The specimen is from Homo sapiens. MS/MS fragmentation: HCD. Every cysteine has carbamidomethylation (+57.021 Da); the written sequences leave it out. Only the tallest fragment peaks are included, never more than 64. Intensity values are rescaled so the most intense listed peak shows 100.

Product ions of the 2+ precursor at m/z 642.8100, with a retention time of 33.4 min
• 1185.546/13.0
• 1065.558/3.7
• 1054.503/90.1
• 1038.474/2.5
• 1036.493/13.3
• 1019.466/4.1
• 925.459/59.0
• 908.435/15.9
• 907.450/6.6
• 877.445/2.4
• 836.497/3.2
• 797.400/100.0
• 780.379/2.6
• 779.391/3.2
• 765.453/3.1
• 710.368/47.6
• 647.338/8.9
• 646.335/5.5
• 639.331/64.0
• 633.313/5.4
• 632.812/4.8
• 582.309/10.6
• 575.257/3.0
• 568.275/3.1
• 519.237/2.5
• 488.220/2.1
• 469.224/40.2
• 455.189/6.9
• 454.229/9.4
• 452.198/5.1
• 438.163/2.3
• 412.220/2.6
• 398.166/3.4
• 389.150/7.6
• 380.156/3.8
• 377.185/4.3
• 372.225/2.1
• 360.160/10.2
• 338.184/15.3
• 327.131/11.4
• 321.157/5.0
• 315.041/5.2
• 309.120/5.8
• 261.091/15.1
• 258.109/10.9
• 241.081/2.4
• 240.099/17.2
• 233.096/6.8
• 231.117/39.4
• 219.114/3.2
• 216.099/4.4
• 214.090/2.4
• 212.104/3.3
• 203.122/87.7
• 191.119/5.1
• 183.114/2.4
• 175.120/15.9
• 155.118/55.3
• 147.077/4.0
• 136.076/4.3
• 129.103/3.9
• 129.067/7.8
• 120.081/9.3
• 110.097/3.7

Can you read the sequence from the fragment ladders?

For the precursor at m/z 642.8100 in charge state 2+, the neutral mass is 1283.605 Da.

Beginning at water plus a proton (19.018), read the y ions from the C-terminus:
y1 175.120: +156.102 = R
y2 338.184: +163.064 = Y
y3 469.224: +131.040 = M
y4 582.309: +113.085 = L/I
y5 639.331: +57.022 = G
y6 710.368: +71.037 = A
y7 797.400: +87.032 = S
y8 925.459: +128.059 = Q
y9 1054.503: +129.044 = E
y10 1185.546: +131.043 = M
How far from the last y ion to MH+? 99.07 = V

b ions: N-terminus first, starting mass one proton (1.007):
b2 231.117: +230.110 = a gap consistent with E + T, or M + V
b3 360.160: +129.043 = E
b4 488.220: +128.060 = Q
b5 575.257: +87.037 = S

Matched peptide: VMEQSAGIMYR. Calculated mass: 1283.600 Da. The steps do not tell L from I, so the letters chosen there are not shown by the ladders.

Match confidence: firm, 99%
Ions assigned: int AG 129.07, imm(Y) 136.08, y1 175.12, a2 203.12, int QS 216.10, b2 231.12, int ME-CO 233.10, int EQ-H2O 240.10, int EQ 258.11, int ME 261.09, y2-NH3 321.16, y2 338.18, b3 360.16, int MEQ 389.15, y3-NH3 452.20, y8-H2O^2+ 454.23, y3 469.22, b4 488.22, y9-NH3^2+ 519.24, b5 575.26, y4 582.31, y5 639.33, y6 710.37, y7-H2O 779.39, y7-NH3 780.38, y7 797.40, y8-H2O 907.45, y8-NH3 908.44, y8 925.46, y9-H2O 1036.49, y9 1054.50, y10 1185.55